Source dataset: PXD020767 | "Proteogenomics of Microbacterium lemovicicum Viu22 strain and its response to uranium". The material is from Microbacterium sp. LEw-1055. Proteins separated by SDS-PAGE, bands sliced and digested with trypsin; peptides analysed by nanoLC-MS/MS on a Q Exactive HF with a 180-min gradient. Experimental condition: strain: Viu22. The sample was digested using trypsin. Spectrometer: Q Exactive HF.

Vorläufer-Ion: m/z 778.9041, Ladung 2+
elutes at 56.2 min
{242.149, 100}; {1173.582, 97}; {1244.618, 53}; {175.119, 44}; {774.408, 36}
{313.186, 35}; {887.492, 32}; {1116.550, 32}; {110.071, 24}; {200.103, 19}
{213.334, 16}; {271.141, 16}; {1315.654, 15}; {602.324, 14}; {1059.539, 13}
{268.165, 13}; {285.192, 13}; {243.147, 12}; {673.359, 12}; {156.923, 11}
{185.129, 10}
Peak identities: 175.119 y(1), 185.129 internal AL, 200.103 internal AAG, 242.149 b(3), 285.192 a(4), 313.186 b(4), 602.324 y(5), 673.359 y(6), 774.408 y(7), 887.492 y(8), 1059.539 y(10), 1116.550 y(11), 1173.582 y(12), 1244.618 y(13), 1315.654 y(14)
Proposed sequence: GALAAGGGDLTAAEQVR [very high]
Precursor error: -1.1 ppm
Bond coverage: 10 of 16
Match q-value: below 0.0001
Precursor neutral mass: 1555.794 Da
Order not fixed by the main ion series: G1-L3, G8-D9, A13-V16